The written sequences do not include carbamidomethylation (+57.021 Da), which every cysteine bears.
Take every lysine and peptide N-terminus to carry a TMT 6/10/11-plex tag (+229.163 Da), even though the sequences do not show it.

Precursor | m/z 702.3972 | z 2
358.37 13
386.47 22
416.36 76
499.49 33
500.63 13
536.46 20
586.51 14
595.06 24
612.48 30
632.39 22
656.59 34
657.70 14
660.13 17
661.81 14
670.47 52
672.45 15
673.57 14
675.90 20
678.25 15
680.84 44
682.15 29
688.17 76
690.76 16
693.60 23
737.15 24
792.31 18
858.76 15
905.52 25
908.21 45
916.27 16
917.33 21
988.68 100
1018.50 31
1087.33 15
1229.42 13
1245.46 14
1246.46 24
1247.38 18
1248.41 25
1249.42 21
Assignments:
mz,ion
416.36,y4
632.39,y6 +TD
792.31,y7 +C
905.52,y8 +L
1018.50,y9 +L
386.47,b2 +GV
499.49,b3 +L
612.48,b4 +L
988.68,b7 +CTD
358.37,a2
693.60,prec-H2O++
500.63,b3 isotope
Hits:
* GVLLCTDVAAR [99%]
PTMs: only the fixed ones
Formula: C57[13C]4H107N16[15N]O18S
Precursor mass error: -0.5 ppm
Protein match: ATP-dependent DNA helicase DDX31 (DDX31, Q9H8H2)
Location: 580-590

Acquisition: Taxon: Homo sapiens. Experimental condition: run type: fraction series; material: hiPSC-derived pancreatic endocrine cells and adult pancreatic islets (mixed in TMT pool); extract: basic pH reversed-phase peptide fraction. Cleavage enzyme: trypsin. The mass spectrometer used was Orbitrap Fusion, with CID as the fragmentation method. Low-resolution MS/MS; allow 0.5 m/z on fragment masses.